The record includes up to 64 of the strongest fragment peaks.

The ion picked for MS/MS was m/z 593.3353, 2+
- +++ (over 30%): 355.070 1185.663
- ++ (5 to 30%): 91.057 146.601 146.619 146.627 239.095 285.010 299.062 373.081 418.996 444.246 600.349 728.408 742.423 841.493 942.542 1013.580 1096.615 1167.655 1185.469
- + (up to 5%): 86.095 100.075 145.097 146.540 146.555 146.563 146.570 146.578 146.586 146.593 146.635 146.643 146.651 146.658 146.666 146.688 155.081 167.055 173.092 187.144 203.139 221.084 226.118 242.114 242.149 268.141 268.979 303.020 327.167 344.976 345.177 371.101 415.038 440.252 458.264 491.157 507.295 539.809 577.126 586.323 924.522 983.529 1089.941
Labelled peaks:
  203.139 y2
  444.246 y5
  600.349 y6
  728.408 y7
  841.493 y8
  942.542 y9
  1013.580 y10
  507.295 y10(2+)
  173.092 b2
  345.177 b4
  458.264 b5
  586.323 b6
  742.423 b7
  983.529 b10
  1096.615 b11
  924.522 y9-H2O
  155.081 b2-H2O
  226.118 b3-H2O
  327.167 b4-H2O
  440.252 b5-H2O
  539.809 b11-H2O(2+)
  145.097 a2
  1185.663 parent
  242.114 internal-PGS
  86.095 L/I immonium
Putative IDs:
1. ATATLQRPGSLA (99%)
Calculated mass: 1184.6513 Da
Bonds covered: 8 of 11

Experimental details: Sampled organism(s): Homo sapiens. Sample conditions: run type: fraction series; strain: SK-N-MC expressing HLA-A*02:01; material: cells; health: Ewing sarcoma; treatment: untreated; extract: HLA class I peptides (bb7.2 immunoprecipitation); fraction: 3. The workflow contained no protease digestion step. Source instrument: Orbitrap Fusion.